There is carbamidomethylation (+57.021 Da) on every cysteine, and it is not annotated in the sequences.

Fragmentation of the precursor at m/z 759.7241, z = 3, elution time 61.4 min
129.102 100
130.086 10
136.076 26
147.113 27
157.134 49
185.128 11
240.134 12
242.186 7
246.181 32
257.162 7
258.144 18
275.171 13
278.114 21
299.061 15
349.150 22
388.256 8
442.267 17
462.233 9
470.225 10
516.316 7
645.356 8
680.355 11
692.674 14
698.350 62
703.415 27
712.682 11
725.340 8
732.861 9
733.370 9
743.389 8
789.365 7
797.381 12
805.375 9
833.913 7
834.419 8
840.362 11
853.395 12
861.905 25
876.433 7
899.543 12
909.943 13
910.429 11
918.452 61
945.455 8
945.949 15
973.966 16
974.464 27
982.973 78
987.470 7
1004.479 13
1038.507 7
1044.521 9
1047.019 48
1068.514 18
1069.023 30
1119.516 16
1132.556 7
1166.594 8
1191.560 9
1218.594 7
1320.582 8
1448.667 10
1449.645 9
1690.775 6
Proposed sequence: AIKELEEWYARQDEQLQK
Estimated confidence: 99%
Precursor error: +3.0 ppm | Explained intensity: 62% | Backbone bonds with an ion: 11 of 17 | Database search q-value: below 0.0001 | Protein's organism: Mus musculus
Assignments: 129.102 y1-H2O+; 130.086 y1-NH3+; 136.076 Y immonium; 147.113 y1+; 157.134 a2+; 185.128 b2+; 242.186 int. IK; 257.162 y2-H2O+; 258.144 y2-NH3+; 275.171 y2+; 388.256 y3+; 442.267 b4+; 516.316 y4+; 645.356 y5+; 698.350 y16+++; 732.861 y11++; 797.381 y12++; 853.395 y13-NH3++; 861.905 y13++; 909.943 y14-NH3++; 918.452 y14++; 945.455 b15++; 945.949 b15++ isotope; 973.966 y15-H2O++; 974.464 y15-NH3++; 982.973 y15++; 1038.507 y16-NH3++; 1047.019 y16++

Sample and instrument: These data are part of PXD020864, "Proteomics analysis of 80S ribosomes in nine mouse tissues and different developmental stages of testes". Sample source (organism): Mus musculus. Recorded for this sample: material: kidney; time: adult; extract: 80S ribosome (monosome) proteins. The protein sample was treated with trypsin for digestion. Fragmentation: HCD; instrument: Orbitrap Fusion Lumos.